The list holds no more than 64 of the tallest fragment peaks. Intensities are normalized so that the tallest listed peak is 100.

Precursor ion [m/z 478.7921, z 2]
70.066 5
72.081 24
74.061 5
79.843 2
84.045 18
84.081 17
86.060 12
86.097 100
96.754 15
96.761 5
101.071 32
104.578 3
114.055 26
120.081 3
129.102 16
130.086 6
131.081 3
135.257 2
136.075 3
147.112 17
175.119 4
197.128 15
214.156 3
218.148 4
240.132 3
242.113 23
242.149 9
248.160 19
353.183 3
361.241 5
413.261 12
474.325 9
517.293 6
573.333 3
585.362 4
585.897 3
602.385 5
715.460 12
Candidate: [+42.0106]-AQIQLLTK, probability 99%
Modifications: acetylation on the N-terminus
Formula: C43H77N11O13
Calculated mass: 955.5702 Da
Precursor error: -0.6 ppm
Intensity explained: 77%
Bond coverage: 7 of 7
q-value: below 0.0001
Observed mass: 955.570 Da
Residues whose order the peaks leave open: none
Matched peaks:
147.112 → y1
248.160 → y2
361.241 → y3
474.325 → y4
602.385 → y5
715.460 → y6
114.055 → b1
242.113 → b2
129.102 → y1-H2O
130.086 → y1-NH3
585.362 → y5-NH3
413.261 → y7-H2O++
86.060 → a1
214.156 → int(QI-CO)
242.149 → int(QI)
74.061 → imm T
84.045 → imm Q-NH3
84.081 → imm K-NH3
86.097 → imm L/I
101.071 → imm Q

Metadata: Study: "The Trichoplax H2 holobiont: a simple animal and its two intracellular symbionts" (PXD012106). Sample source (organism): Trichoplax sp. H2. Protease: trypsin. Tandem mass spectra were obtained on Q Exactive by means of HCD fragmentation.